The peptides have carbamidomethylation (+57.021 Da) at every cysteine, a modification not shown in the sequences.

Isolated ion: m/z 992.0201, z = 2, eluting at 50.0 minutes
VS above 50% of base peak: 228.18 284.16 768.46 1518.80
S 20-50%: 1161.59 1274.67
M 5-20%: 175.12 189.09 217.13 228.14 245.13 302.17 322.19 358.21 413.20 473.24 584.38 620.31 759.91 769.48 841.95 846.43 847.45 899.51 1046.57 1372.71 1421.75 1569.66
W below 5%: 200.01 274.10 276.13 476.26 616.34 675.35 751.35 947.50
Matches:
* TSIYPFLDFMPSPQLVK (near certain)
PTMs: none; Molecular formula: C95H143N19O25S; Intensity explained: 64%; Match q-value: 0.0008; Organism: Equus caballus
Matched peaks:
ion	m/z
b(2)	189.09
internal-PF-CO	217.13
internal-PF	245.13
b(3)-H2O	284.16
b(3)	302.17
internal-PFL	358.21
internal-PFLD	473.24
y(5)	584.38
internal-PFLDF	620.31
internal-PFLDFM	751.35
y(13)^2+	759.91
y(7)	768.46
y(8)	899.51
y(9)	1046.57
y(10)	1161.59
y(11)	1274.67
y(12)	1421.75
y(13)	1518.80

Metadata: This one is from Equus caballus. Ejaculates separated into seminal plasma and sperm pellet; proteins digested and analysed by Vanquish nanoLC with Orbitrap Exploris 240 in DDA mode; Sequest HT search against horse UniProt proteome, 1% FDR. The peptides come from proteins digested with trypsin. Method used for fragmentation: HCD.